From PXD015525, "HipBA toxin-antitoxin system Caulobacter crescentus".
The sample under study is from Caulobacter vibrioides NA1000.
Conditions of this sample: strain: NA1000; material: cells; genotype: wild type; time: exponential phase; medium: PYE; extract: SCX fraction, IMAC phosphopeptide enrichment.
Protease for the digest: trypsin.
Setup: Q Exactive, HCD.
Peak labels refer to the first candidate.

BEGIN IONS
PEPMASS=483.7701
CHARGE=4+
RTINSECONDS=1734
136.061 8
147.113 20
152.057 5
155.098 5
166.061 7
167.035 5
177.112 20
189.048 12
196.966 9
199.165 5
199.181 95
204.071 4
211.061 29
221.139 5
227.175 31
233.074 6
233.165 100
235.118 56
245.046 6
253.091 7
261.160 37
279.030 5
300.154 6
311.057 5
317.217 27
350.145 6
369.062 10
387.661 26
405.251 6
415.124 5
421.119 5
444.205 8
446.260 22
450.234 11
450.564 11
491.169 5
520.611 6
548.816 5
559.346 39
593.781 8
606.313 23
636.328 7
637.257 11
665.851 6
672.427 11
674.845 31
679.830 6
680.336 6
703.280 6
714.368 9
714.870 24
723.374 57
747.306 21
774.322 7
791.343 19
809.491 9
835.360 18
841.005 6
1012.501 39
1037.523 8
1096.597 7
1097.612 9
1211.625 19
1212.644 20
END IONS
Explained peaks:
| m/z | ion |
|---|---|
| 147.113 | y1 |
| 317.217 | y3 |
| 446.260 | y4 |
| 559.346 | y5 |
| 672.427 | y6 |
| 809.491 | y7 |
| 405.251 | y7^2 |
| 1096.597 | y10 |
| 1211.625 | y11 |
| 606.313 | y11^2 |
| 674.845 | y12^2 |
| 450.234 | y12^3 |
| 723.374 | y13^2 |
| 227.175 | b2 |
| 665.851 | y12-H2O^2 |
| 714.368 | y13-H2O^2 |
| 714.870 | y13-NH3^2 |
| 199.181 | a2 |
| 233.165 | internal LF-CO |
| 235.118 | internal PH |
| 253.091 | internal HD |
| 261.160 | internal LF |
| 300.154 | internal IEG |
| 350.145 | internal PHD |
| 637.257 | internal PHDTAD |
Best hit: LLFLPHDTADHIIEGLK
How sure: very strong, 99%
Modifications: none | Chemical formula: C90H142N22O25 | Theoretical neutral mass: 1931.0516 Da | Bonds covered: 11 of 16 | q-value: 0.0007 | Protein's organism: Caulobacter vibrioides | Residues the ladder does not order: F3-L4, T8-D10, G15-L16